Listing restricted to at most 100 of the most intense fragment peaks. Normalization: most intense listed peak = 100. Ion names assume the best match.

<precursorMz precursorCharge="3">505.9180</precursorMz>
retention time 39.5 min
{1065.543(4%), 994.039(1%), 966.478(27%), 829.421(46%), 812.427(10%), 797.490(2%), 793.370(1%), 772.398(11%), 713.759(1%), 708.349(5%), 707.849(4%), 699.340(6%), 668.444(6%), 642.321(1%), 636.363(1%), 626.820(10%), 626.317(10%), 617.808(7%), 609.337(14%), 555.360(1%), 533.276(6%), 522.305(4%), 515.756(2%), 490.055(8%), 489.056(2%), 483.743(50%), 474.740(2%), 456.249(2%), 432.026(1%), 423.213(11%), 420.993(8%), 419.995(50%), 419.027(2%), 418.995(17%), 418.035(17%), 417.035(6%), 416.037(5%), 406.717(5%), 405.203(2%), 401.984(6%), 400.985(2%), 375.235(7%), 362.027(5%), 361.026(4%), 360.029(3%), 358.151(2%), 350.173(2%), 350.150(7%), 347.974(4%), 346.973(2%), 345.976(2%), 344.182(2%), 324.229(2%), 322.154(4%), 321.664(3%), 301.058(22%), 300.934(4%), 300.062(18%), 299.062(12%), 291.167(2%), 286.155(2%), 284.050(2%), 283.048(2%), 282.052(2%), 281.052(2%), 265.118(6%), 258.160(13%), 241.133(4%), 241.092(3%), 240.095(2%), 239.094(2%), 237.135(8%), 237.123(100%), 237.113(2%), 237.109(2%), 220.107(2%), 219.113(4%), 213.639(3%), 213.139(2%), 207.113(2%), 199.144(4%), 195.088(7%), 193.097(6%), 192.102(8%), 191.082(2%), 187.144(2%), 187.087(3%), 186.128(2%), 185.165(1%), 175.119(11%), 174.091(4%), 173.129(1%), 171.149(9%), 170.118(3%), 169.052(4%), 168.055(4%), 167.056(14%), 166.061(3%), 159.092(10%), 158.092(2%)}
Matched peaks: 237.12 [a2], 483.74 [y8^2+], 829.42 [y7], 966.48 [y8], 609.34 [y5], 258.16 [internal WV-CO], 423.21 [internal WVH], 772.40 [y6], 175.12 [y1], 159.09 [imm(W)], 626.82 [y10^2+ 13C], 626.32 [y10^2+], 237.14 [internal VH], 350.15 [internal YW], 617.81 [y10-NH3^2+], 195.09 [internal HG], 375.24 [y3], 265.12 [b2], 699.34 [y11-NH3^2+], 533.28 [y9^2+], 708.35 [y11^2+ 13C], 522.31 [y4], 322.15 [internal YW-CO], 707.85 [y11^2+], 1065.54 [y9], 474.74 [y8-H2O^2+], 358.15 [internal HGY], 158.09 [y1-NH3], 286.16 [internal WV]
Interpretation: TYWVHGYSFTVR (99%)
Molecular formula: C73H98N18O18 | Monoisotopic mass: 1514.7306 Da | Error: +1.0 ppm | Intensity explained: 53% | Bond coverage: 10 of 11 | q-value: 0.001 | Order not fixed by the main ion series: T10-V11

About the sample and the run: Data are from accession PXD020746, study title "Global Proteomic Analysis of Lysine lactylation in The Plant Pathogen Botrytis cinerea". The protease here was trypsin. Instrument: Q Exactive HF (fragmentation by HCD).